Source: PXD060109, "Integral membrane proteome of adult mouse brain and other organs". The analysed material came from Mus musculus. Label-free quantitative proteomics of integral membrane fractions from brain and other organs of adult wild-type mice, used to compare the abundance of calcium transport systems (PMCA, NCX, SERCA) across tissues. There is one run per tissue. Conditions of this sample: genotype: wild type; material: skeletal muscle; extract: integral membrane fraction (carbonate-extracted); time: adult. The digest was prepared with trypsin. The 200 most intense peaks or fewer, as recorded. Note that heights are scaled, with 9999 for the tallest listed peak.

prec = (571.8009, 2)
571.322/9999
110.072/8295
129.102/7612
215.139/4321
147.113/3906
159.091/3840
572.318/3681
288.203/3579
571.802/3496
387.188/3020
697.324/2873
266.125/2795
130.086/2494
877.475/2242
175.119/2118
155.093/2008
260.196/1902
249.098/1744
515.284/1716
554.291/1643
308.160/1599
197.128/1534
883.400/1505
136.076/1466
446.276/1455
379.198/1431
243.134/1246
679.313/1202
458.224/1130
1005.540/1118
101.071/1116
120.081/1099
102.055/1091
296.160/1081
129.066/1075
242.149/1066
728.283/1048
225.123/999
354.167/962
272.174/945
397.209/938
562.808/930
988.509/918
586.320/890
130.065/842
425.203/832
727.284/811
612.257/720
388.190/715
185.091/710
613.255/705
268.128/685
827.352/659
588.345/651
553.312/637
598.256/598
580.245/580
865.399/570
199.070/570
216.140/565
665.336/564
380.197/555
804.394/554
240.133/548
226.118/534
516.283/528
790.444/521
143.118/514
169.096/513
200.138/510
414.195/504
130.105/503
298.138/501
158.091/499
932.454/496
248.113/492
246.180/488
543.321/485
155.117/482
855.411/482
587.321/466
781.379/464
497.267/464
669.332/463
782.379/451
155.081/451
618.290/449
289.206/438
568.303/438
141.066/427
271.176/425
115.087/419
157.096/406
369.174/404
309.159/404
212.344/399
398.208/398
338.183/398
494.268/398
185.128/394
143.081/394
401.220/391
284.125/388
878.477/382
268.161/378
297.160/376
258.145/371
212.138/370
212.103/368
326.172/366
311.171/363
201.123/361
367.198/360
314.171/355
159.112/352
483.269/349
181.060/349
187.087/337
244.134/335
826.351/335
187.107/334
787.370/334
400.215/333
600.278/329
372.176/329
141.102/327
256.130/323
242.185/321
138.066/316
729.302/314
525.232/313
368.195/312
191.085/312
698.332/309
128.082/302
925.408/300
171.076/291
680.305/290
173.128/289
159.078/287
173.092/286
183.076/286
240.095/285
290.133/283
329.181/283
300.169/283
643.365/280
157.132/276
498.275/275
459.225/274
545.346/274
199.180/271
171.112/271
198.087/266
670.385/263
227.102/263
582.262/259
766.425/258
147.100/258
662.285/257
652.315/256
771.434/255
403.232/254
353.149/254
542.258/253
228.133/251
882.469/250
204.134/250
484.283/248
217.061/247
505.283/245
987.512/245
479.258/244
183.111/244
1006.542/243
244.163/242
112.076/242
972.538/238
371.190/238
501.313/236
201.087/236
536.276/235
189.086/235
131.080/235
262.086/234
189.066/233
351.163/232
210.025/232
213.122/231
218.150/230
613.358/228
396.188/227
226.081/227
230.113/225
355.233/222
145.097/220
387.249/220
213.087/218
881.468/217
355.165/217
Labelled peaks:
ion	m/z
y1 +K	147.113
y2 +L	260.196
y3 +W	446.276
y4 +V	545.346
y7 +SGT	790.444
y8 +S	877.475
y9 +Q	1005.540
b2 +HQ	266.125
b6	598.256
b7 +V	697.324
b8 +W	883.400
y1-18	129.102
y1-17	130.086
y2-18	242.185
y9-17	988.509
y9-18^2	494.268
b2-18	248.113
b2-17	249.098
b6-18	580.245
b7-18	679.313
b8-18	865.399
a7	669.332
a8	855.411
precursor^2	571.802
int(GTV-18)	240.133
int(GTV)	258.145
Imm-Q	101.071
Imm-H	110.072
Imm-W	159.091
y1-18 M+1	130.105
b7 M+1	698.332
y8 M+1	878.477
y9 M+1	1006.542
Sequence: HQSSGTVWLK (confident)
Modified residues: none; Error: -0.7 ppm; Matched intensity: 35%; Bond coverage: 7 of 9; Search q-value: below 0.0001; Protein: Integrin alpha-7 (Itga7, Q61738); Residues: 599-608; Measured neutral mass: 1141.587 Da